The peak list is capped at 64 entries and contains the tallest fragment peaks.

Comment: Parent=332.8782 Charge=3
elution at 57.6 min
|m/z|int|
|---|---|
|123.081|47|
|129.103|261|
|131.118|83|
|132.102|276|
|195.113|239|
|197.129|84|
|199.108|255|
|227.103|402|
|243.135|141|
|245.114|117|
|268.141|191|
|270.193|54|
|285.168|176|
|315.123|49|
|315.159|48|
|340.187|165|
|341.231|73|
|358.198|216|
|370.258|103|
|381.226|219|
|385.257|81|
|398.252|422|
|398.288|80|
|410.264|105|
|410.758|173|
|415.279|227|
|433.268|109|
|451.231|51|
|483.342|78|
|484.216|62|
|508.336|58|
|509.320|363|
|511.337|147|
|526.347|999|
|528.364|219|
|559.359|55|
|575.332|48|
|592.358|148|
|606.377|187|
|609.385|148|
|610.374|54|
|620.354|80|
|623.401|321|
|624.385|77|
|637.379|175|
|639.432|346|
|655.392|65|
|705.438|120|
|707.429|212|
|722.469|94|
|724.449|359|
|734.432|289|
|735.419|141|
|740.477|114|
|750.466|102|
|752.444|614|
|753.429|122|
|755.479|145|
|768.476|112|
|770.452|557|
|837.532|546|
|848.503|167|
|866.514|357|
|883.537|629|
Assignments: [(132.10, "y1 +I"), (358.20, "y3 +PE"), (755.48, "y6 +RLK"), (883.54, "y7 +Q"), (398.25, "b3 +LQR"), (511.34, "b4 +L"), (639.43, "b5 +K"), (433.27, "b7 2+ +PE"), (243.14, "y2-H2O"), (340.19, "y3-H2O"), (866.51, "y7-NH3"), (381.23, "b3-NH3"), (848.50, "b7-NH3"), (370.26, "a3"), (483.34, "a4"), (398.29, "internal RLK"), (526.35, "internal QRLK")]
Proposed peptides:
  LQRLKPEI [99%]
Modified residues: none
Chemical formula: C45H81N13O12
Error: +0.0 ppm
Intensity explained: 36%
Cleavages seen: 6 of 7
Organism: Homo sapiens
Observed mass: 995.613 Da
Order taken from the database: P6-E7

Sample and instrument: The sample was sourced from Homo sapiens. Sample details: material: lung tumor tissue; clinical group: non-small cell lung carcinoma; extract: MHC class I immunoprecipitation (W6/32), eluted peptides. Protease: none. MS/MS acquired on orbitrap.